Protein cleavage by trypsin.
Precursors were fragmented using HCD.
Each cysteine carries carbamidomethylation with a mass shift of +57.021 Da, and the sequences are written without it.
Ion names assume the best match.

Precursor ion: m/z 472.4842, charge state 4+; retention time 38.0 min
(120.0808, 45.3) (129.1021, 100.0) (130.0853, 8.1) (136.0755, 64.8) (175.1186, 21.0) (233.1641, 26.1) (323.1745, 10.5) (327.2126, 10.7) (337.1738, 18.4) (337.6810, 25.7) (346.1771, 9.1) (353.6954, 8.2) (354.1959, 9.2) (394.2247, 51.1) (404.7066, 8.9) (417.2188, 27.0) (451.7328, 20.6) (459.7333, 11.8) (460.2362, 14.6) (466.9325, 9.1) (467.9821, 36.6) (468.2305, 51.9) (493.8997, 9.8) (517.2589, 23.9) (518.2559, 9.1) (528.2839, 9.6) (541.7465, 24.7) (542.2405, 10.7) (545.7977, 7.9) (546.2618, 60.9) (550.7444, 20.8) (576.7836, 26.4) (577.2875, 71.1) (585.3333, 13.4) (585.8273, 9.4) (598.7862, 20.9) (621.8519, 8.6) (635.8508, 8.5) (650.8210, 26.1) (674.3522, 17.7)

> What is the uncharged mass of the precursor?
Subtract 1.00728 from the m/z and multiply the result by 4: 1885.908 Da.

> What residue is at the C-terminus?
R, arginine.

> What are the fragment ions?
136.0755 imm. Y, 175.1186 y1, 337.1738 b5-H2O++, 337.6810 y5++, 346.1771 b5++, 394.2247 y6++, 417.2188 y3, 451.7328 y7++, 467.9821 precursor-H2O++++, 468.2305 precursor-NH3++++, 517.2589 y8++, 528.2839 b4, 541.7465 b8-H2O++, 542.2405 b8-NH3++, 546.2618 y4, 550.7444 b8++, 598.7862 y9++, 674.3522 y5

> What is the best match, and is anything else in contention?
ENRKYYMDLKENQR (99%)

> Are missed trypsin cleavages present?
The chain stayed uncut after R3, K4 and K10, which makes 3.

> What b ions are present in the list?
b4, b5 and b8.